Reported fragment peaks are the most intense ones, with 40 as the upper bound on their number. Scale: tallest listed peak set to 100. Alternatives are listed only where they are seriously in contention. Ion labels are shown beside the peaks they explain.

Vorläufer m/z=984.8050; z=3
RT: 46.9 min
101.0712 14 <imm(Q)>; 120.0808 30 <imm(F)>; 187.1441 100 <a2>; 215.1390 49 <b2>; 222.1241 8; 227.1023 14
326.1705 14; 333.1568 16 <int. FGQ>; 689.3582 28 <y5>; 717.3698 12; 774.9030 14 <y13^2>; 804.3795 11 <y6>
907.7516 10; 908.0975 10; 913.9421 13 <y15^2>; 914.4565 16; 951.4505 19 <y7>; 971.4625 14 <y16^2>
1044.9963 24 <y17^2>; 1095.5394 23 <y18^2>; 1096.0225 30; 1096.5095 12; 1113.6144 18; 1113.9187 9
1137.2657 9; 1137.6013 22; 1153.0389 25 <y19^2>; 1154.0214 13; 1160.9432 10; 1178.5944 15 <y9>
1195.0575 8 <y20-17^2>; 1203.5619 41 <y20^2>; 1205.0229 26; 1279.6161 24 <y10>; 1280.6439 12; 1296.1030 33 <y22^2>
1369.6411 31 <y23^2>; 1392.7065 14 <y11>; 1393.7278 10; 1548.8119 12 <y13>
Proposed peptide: TIFGQTDTFDYDGVITNLFDQREEK [0.99]
Chemical formula: C131H194N32O46
Calculated mass: 2951.3825 Da
Precursor mass error: +3.6 ppm
Intensity explained: 69%
Bonds covered: 15 of 24
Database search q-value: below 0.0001
Source protein: DUF1800 domain-containing protein (Celly_1735, F0RBD7)
Residues: 235-259
Precursor neutral mass: 2951.393 Da
Order not shown by the fragments: T1-I2, G4-Q5, Y11-D12, G13-V14, N17-L18, Q21-K25

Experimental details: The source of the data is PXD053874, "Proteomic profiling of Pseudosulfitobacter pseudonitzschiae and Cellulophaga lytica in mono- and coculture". The study covers Cellulophaga lytica and Pseudosulfitobacter pseudonitzschiae. Conditions of this sample: material: cells from agar colonies; medium: RMAR agar (1.2% agar). Proteolysis: trypsin. Instrument and fragmentation method: Orbitrap Exploris 480, HCD.